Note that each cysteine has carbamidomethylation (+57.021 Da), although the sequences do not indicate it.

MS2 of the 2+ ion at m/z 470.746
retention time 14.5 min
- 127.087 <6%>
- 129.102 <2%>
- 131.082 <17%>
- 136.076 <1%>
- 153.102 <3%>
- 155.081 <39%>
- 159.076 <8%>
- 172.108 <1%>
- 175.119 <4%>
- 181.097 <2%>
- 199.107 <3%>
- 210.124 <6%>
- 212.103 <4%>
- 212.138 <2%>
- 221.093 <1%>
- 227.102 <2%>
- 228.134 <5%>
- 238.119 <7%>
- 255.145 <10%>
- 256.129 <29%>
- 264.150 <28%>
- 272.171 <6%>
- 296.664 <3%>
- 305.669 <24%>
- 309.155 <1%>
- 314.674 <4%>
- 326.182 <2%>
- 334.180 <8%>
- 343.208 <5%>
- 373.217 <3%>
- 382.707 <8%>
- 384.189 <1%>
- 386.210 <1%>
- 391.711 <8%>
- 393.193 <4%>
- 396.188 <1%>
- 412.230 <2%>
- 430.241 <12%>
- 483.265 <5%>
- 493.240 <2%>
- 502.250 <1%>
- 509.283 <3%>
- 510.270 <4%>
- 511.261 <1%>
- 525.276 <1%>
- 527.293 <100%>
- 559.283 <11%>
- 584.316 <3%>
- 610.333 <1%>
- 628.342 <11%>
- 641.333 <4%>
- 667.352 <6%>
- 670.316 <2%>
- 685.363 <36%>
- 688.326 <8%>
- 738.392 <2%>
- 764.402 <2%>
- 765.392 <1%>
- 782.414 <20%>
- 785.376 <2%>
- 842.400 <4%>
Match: SAPGTPGTPR
Confidence in the match: confident
Lower-ranked matches: none
Matched intensity: 84%; Cleavages seen: 8 of 9; Neutral mass: 939.477 Da; Order not fixed by the main ion series: S1-A2
Interpreted peaks:
- 127.087 <6%> <internal PG-CO>
- 129.102 <2%> <unknown>
- 131.082 <17%> <a2>
- 136.076 <1%> <unknown>
- 153.102 <3%> <unknown>
- 155.081 <39%> <internal PG>
- 159.076 <8%> <b2>
- 172.108 <1%> <unknown>
- 175.119 <4%> <y1>
- 181.097 <2%> <internal TP-H2O>
- 199.107 <3%> <internal TP>
- 210.124 <6%> <unknown>
- 212.103 <4%> <unknown>
- 212.138 <2%> <unknown>
- 221.093 <1%> <unknown>
- 227.102 <2%> <unknown>
- 228.134 <5%> <a3>
- 238.119 <7%> <b3-H2O>
- 255.145 <10%> <y2-NH3>
- 256.129 <29%> <b3>
- 264.150 <28%> <y5(2+)>
- 272.171 <6%> <y2>
- 296.664 <3%> <unknown>
- 305.669 <24%> <y6-H2O(2+)>
- 309.155 <1%> <unknown>
- 314.674 <4%> <y6(2+)>
- 326.182 <2%> <unknown>
- 334.180 <8%> <y7-H2O(2+)>
- 343.208 <5%> <unknown>
- 373.217 <3%> <y3>
- 382.707 <8%> <y8-H2O(2+)>
- 384.189 <1%> <unknown>
- 386.210 <1%> <unknown>
- 391.711 <8%> <y8(2+)>
- 393.193 <4%> <unknown>
- 396.188 <1%> <b5-H2O>
- 412.230 <2%> <y4-H2O>
- 430.241 <12%> <y4>
- 483.265 <5%> <unknown>
- 493.240 <2%> <b6-H2O>
- 502.250 <1%> <unknown>
- 509.283 <3%> <y5-H2O>
- 510.270 <4%> <y5-NH3>
- 511.261 <1%> <unknown>
- 525.276 <1%> <unknown>
- 527.293 <100%> <y5>
- 559.283 <11%> <unknown>
- 584.316 <3%> <unknown>
- 610.333 <1%> <y6-H2O>
- 628.342 <11%> <y6>
- 641.333 <4%> <unknown>
- 667.352 <6%> <y7-H2O>
- 670.316 <2%> <unknown>
- 685.363 <36%> <y7>
- 688.326 <8%> <unknown>
- 738.392 <2%> <unknown>
- 764.402 <2%> <y8-H2O>
- 765.392 <1%> <y8-NH3>
- 782.414 <20%> <y8>
- 785.376 <2%> <unknown>
- 842.400 <4%> <unknown>

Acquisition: Peptides were fragmented with HCD. Sample: chemically synthesised peptides.